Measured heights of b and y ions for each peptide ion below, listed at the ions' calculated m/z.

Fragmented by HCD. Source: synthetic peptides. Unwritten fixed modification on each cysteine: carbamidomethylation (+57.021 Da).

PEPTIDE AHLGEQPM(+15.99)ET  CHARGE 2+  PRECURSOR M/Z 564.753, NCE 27
636.310; 100 = b6
493.196; 51 = y4
880.398; 30 = b8
209.103; 24 = b2
367.185; 22 = b7(2+)
440.703; 20 = b8(2+)
322.187; 17 = b3
508.251; 15 = b5
505.224; 10 = b9(2+)
1009.441; 9 = b9
120.066; 8 = y1
249.108; 6 = y2
396.144; 5 = y3
733.363; 5 = b7
318.659; 4 = b6(2+)
379.209; 3 = b4
920.403; 2 = y8
621.255; 1 = y5

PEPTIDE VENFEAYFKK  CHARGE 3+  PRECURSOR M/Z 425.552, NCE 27
656.377; 100 = y5
588.290; 88 = y9(2+)
523.769; 81 = y8(2+)
785.419; 81 = y6
585.340; 62 = y4
229.118; 62 = b2
422.276; 52 = y3
466.747; 39 = y7(2+)
932.488; 38 = y7
275.208; 30 = y2
343.161; 26 = b3
147.113; 26 = y1
490.230; 18 = b4
328.692; 16 = y5(2+)
293.173; 13 = y4(2+)
619.272; 10 = b5
690.309; 3 = b6
393.213; 3 = y6(2+)
1046.531; 2 = y8
211.642; 2 = y3(2+)

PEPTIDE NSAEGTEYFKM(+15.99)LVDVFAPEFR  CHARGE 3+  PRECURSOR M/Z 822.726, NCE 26
980.484; 100 = y8
766.388; 100 = y6
548.283; 69 = y4
801.361; 63 = b14(2+)
619.320; 50 = y5
1033.009; 33 = y17(2+)
202.082; 30 = b2
1097.530; 29 = y18(2+)
865.457; 29 = y7
637.772; 28 = b11(2+)
694.314; 25 = b12(2+)
1133.048; 22 = y19(2+)
1079.552; 20 = y9
273.119; 19 = b3
402.162; 18 = b4
743.848; 16 = b13(2+)
889.453; 9 = y14(2+)
850.895; 9 = b15(2+)
953.974; 9 = y15(2+)
1004.498; 8 = y16(2+)
322.187; 8 = y2
807.921; 7 = y13(2+)
734.387; 7 = y12(2+)
852.337; 6 = b8
924.430; 6 = b16(2+)
175.119; 6 = y1
274.645; 5 = y4(2+)
560.231; 5 = b6
1387.620; 4 = b12
689.274; 4 = b7
1274.536; 4 = b11
1192.636; 4 = y10
959.948; 2 = b17(2+)
459.183; 2 = b5
433.232; 1 = y7(2+)
310.164; 1 = y5(2+)

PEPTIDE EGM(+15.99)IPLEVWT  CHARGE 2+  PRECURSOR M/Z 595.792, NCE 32
334.107; 100 = b3
885.439; 16 = b8
447.191; 12 = b4
306.145; 12 = y2
786.370; 11 = b7
744.393; 8 = y6